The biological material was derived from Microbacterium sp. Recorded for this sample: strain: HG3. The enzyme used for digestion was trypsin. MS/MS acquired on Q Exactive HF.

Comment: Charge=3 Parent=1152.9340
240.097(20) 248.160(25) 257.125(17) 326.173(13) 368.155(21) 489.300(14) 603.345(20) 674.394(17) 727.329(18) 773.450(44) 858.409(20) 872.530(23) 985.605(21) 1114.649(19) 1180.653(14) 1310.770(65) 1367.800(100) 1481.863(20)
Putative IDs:
1. ADVTDATALDAAFTEVEQQLGPVEIVVANAGITK	0.90
Elemental formula: C151H246N38O54; Calculated monoisotopic mass: 3455.7672 Da; Mass error: +3.8 ppm; Explained intensity: 85%; Bonds covered: 11 of 33; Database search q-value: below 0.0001; Neutral mass: 3455.780 Da
Fragment matches:
240.097(20)[?] 248.160(25)[y(2)] 257.125(17)[int. QQ] 326.173(13)[int. PVE] 368.155(21)[?] 489.300(14)[y(5)] 603.345(20)[y(6)] 674.394(17)[y(7)] 727.329(18)[b(8)-H2O] 773.450(44)[y(8)] 858.409(20)[b(9)] 872.530(23)[y(9)] 985.605(21)[y(10)] 1114.649(19)[y(11)] 1180.653(14)[?] 1310.770(65)[y(13)] 1367.800(100)[y(14)] 1481.863(20)[?]